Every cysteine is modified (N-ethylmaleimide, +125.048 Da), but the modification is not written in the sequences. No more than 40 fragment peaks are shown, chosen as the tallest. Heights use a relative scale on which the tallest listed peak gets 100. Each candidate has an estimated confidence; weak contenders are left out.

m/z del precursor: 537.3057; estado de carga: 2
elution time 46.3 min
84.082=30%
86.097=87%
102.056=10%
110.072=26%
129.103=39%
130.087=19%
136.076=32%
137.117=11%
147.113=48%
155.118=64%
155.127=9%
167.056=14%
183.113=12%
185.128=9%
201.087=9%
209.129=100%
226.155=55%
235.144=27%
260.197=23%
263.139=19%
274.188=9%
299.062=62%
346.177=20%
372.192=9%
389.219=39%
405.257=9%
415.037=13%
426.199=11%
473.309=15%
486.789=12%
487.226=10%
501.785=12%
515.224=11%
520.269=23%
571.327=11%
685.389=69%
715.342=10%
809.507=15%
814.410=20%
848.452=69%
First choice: [Delta:H(2)C(2)]-AKYPDNVLK (strong, 90%)
Theoretical neutral mass: 1072.5917 Da | Intensity explained: 62% | Bond coverage: 6 of 8 | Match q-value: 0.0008 | Measured neutral mass: 1072.597 Da
Peak identities:
84.08  immonium K-NH3
86.10  immonium L/I
129.10  y1-H2O
130.09  y1-NH3
136.08  immonium Y
147.11  y1
209.13  b2-NH3
226.16  b2
260.20  y2
372.19  b3-NH3
389.22  b3
426.20  internal PDNV
473.31  y4
685.39  y6
715.34  b6
814.41  b7
848.45  y7

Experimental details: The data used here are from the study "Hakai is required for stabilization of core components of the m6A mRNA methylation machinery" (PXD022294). Organism of origin: Drosophila melanogaster. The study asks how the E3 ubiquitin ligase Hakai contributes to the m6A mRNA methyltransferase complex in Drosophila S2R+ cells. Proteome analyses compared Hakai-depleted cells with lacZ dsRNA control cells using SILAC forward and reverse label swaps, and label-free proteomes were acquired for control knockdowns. The enzyme used for digestion was trypsin. MS instrument: Q Exactive Plus | fragmentation: HCD.